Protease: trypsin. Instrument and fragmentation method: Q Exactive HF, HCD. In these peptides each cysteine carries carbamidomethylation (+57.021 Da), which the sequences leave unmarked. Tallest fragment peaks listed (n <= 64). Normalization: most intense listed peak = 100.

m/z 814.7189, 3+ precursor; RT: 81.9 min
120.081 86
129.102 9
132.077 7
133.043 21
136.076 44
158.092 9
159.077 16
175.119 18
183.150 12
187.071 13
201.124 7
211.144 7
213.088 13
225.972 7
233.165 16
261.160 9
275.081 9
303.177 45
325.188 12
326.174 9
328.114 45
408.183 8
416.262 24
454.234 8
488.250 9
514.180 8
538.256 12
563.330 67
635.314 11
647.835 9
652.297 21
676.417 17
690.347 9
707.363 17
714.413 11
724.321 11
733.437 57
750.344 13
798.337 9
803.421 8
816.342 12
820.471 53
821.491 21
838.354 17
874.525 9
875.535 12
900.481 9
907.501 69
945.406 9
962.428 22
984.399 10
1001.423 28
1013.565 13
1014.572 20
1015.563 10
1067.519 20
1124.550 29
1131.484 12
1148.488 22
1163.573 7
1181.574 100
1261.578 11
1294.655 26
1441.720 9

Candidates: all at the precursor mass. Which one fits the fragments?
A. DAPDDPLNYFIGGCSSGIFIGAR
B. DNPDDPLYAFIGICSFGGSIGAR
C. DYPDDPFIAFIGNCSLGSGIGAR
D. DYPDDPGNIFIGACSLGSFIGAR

Candidate A: DAPDDPLNYFIGGCSSGIFIGAR. b and y ions that find a matching peak: 21 for A, 11 for B, 3 for C and 7 for D.

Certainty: firm, 99%
What each peak is: 120.081 -> F immonium, 133.043 -> C(cam) immonium, 136.076 -> Y immonium, 158.092 -> y(1)-17, 159.077 -> a(2), 175.119 -> y(1), 183.150 -> int. PL-28, 187.071 -> b(2), 211.144 -> int. PL, 213.088 -> int. PD, 233.165 -> int. FI-28, 261.160 -> int. FI, 275.081 -> int. GGC, 303.177 -> y(3), 325.188 -> int. PLN, 326.174 -> int. DPL, 328.114 -> int. PDD, 416.262 -> y(4), 488.250 -> int. PLNY, 514.180 -> b(5), 563.330 -> y(5), 647.835 -> y(13)^2, 652.297 -> int. PDDPLN, 676.417 -> y(6), 724.321 -> b(7), 733.437 -> y(7), 820.471 -> y(8), 838.354 -> b(8), 907.501 -> y(9), 984.399 -> b(9)-17, 1001.423 -> b(9), 1067.519 -> y(10), 1124.550 -> y(11), 1148.488 -> b(10), 1163.573 -> y(12)-18, 1181.574 -> y(12), 1261.578 -> b(11), 1294.655 -> y(13), 1441.720 -> y(14)